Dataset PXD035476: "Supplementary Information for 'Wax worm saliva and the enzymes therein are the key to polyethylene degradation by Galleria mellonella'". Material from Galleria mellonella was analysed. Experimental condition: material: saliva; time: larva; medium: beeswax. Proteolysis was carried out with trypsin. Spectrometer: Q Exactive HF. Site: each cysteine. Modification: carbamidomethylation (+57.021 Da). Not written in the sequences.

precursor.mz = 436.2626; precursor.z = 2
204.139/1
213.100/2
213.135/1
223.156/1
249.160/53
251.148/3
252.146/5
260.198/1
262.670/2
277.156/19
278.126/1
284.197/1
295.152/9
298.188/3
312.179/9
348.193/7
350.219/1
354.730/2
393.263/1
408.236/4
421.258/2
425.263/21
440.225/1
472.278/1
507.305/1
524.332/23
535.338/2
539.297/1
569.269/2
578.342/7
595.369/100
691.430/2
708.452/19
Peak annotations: 249.160 [a_2], 262.670 [y_4^2], 277.156 [b_2], 284.197 [int(LAV)], 295.152 [y_2-NH3], 298.188 [y_5^2], 312.179 [y_2], 348.193 [b_3], 350.219 [int(VIH)], 354.730 [y_6^2], 408.236 [y_3-NH3], 421.258 [int(AVIH)], 425.263 [y_3], 507.305 [y_4-NH3], 524.332 [y_4], 578.342 [y_5-NH3], 595.369 [y_5], 691.430 [y_6-NH3], 708.452 [y_6]
Candidate peptides:
  YLAVIHR (50%)
  YIAVIHR (50%)
Mass alone cannot separate the I and L versions.
Precursor neutral mass: 870.511 Da